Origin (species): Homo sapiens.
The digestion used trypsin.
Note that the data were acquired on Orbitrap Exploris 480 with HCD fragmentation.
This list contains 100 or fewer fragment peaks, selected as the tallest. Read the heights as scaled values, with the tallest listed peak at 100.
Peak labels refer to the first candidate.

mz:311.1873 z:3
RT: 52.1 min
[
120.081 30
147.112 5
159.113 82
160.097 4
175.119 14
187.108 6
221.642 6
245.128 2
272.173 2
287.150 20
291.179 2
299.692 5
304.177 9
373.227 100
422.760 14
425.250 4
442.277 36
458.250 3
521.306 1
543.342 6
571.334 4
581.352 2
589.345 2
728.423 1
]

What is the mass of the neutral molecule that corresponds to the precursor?
Using (m/z − 1.00728) × 3, the mass is 930.540 Da.

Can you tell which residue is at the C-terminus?
Arginine, i.e. R.

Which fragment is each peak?
175.119 -> y1+ +R | 442.277 -> y4+ +PGL | 221.642 -> y4++ | 299.692 -> y5++ +R | 373.227 -> y6++ +F | 422.760 -> y7++ +V | 187.108 -> b2+ +SV | 425.250 -> y4-NH3+ | 581.352 -> y5-NH3+ | 291.179 -> y5-NH3++ | 728.423 -> y6-NH3+ | 159.113 -> a2+ | 304.177 -> internal FR | 458.250 -> internal FRPG | 120.081 -> F immonium

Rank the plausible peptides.
SVFRPGLR
Probability correct: 0.99

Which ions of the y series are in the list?
y1, y4, y5, y6 and y7.